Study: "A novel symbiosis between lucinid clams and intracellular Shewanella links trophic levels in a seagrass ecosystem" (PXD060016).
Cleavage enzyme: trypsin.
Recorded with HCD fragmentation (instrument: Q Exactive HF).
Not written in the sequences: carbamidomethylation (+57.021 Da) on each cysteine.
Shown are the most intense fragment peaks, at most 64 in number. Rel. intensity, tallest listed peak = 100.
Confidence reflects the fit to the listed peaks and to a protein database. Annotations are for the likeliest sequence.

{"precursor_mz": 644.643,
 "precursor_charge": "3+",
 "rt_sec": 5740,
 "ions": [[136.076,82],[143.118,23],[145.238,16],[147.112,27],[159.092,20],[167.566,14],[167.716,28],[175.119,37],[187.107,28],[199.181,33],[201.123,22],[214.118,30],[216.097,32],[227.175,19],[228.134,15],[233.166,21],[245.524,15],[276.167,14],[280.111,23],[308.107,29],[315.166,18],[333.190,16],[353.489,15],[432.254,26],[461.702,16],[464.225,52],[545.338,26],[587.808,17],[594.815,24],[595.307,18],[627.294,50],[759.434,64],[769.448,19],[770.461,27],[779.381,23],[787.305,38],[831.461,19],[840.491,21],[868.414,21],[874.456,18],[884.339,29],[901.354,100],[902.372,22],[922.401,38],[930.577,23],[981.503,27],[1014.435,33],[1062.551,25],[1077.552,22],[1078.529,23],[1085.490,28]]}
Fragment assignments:
y(1): 175.119
y(2): 276.167
y(3): 333.190
y(4): 464.225
y(5): 627.294
y(7): 901.354
y(8): 1014.435
y(9): 1085.490
b(3): 216.097
b(4): 315.166
y(7)-NH3: 884.339
internal-GAV: 228.134
immonium Y: 136.076
Candidate sequences:
1. SGAVAQGLYAINCYMGTR	almost certain
Mods: only the fixed ones
Molecular formula: C82H130N24O26S2
Calculated mass: 1930.9030 Da
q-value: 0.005
From protein: Adenylyl-sulfate reductase subunit alpha (aprA, A0A9E4N5I0)
Residues: 49-66
Measured neutral mass: 1930.907 Da
Residues whose order the peaks leave open: S1-A3, A5-Y9, N12-C13